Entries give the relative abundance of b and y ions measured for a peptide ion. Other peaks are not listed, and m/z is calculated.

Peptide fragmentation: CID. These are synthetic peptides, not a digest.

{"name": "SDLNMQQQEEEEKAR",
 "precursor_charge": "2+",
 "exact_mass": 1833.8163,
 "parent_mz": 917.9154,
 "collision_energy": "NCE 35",
 "mz": [316.150,374.251,430.193,503.294,561.234,573.773,632.336,637.802,689.292,703.322,760.344,761.379,795.341,817.351,874.399,890.421,945.409,1018.480,1074.452,1146.539,1203.495,1274.597,1332.537,1405.638,1461.580,1519.681,1660.712],
 "h": [43,159,58,174,87,29,116,58,101,203,290,246,29,999,174,348,29,304,43,376,29,261,29,130,43,43,43],
 "annotation": ["b3","y3","b4","y4","b5","y9²⁺","y5","y10²⁺","b6","y11²⁺","y12²⁺","y6","b13²⁺","b7","y14²⁺","y7","b8","y8","b9","y9","b10","y10","b11","y11","b12","y12","b14"]}

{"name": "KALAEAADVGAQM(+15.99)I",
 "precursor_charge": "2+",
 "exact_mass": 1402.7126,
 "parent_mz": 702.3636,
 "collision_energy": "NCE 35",
 "mz": [279.137,313.223,384.261,407.196,463.751,478.233,499.269,513.303,535.254,563.299,584.340,634.323,636.816,655.377,749.350,770.404,820.387,869.473,891.424,926.494,997.531,1020.467,1091.504,1125.590,1204.588],
 "h": [210,30,60,110,10,50,20,180,440,50,160,220,999,330,220,260,130,859,150,120,320,80,70,410,30],
 "annotation": ["y2","b3","b4","y3","b10²⁺","y4","b11²⁺","b5","y5","b12²⁺","b6","y6","b13²⁺","b7","y7","b8","y8","b9","y9","b10","b11","y10","y11","b12","y12"]}

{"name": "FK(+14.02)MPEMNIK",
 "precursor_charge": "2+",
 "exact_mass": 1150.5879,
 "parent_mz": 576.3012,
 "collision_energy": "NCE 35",
 "mz": [260.197,290.186,374.240,389.685,421.227,446.706,502.767,505.280,518.280,634.323,647.322,731.376,778.363,862.416,892.406,1004.527,1005.490],
 "h": [60,210,40,10,320,70,220,240,30,20,170,999,90,969,260,10,320],
 "annotation": ["y2","b2","y3","b6²⁺","b3","b7²⁺","y8²⁺","y4","b4","y5","b5","y6","b6","y7","b7","y8","b8"]}

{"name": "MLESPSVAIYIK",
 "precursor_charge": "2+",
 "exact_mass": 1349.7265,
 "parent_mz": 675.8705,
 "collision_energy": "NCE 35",
 "mz": [245.132,260.197,374.174,423.260,445.771,461.206,489.287,536.344,553.808,558.259,607.381,610.350,645.291,706.450,744.360,793.482,815.397,890.535,928.481,977.567,1091.544,1106.609,1204.628,1219.693],
 "h": [260,30,190,240,80,270,30,100,50,40,130,60,60,30,50,40,40,889,150,659,40,999,100,50],
 "annotation": ["b2","y2","b3","y3","y8²⁺","b4","y9²⁺","y4","y10²⁺","b5","y5","y11²⁺","b6","y6","b7","y7","b8","y8","b9","y9","b10","y10","b11","y11"]}

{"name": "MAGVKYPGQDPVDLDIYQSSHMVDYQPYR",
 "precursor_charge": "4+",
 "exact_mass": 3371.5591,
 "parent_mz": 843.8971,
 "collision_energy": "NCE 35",
 "mz": [359.175,435.235,466.737,524.250,563.294,572.776,604.779,622.311,648.296,650.333,672.316,679.824,691.812,710.658,726.357,736.366,743.681,747.386,755.841,768.032,776.032,793.880,804.407,811.712,814.374,857.060,883.077,893.914,908.418,931.953,932.466,937.432,940.452,951.428,962.773,980.118,995.983,1005.471,1007.970,1012.469,1038.494,1039.499,1047.493,1057.501,1065.484,1066.823,1071.493,1081.180,1083.015,1115.018,1144.546,1151.544,1163.544,1208.552,1217.064,1221.057,1266.599,1324.112,1362.124,1382.616,1405.644],
 "h": [40,60,20,100,30,30,30,40,20,50,20,40,40,10,160,60,10,40,30,60,899,70,40,80,220,20,40,100,50,20,110,60,20,250,50,60,40,390,190,10,20,20,240,999,370,200,20,340,20,50,20,50,430,10,50,110,30,40,40,10,10],
 "annotation": ["b4","y3","b9²⁺","b10²⁺","y4","b11²⁺","y9²⁺","b12²⁺","y10²⁺","b6","y16³⁺","b13²⁺","y11²⁺","y17³⁺","y5","b14²⁺","y18³⁺","b7","y12²⁺","b21³⁺","y19³⁺","b15²⁺","b8","b22³⁺","y20³⁺","y21³⁺","b24³⁺","y14²⁺","y23³⁺","b17²⁺","b9","b25³⁺","y7","y15²⁺","y24³⁺","b26³⁺","b18²⁺","y25³⁺","y16²⁺","b27³⁺","y26³⁺","b19²⁺","b10","y27³⁺","y17²⁺","b28³⁺","y8","y28³⁺","b20²⁺","y18²⁺","b11","b21²⁺","y19²⁺","y9","b22²⁺","y20²⁺","b23²⁺","b24²⁺","y23²⁺","y11","b25²⁺"]}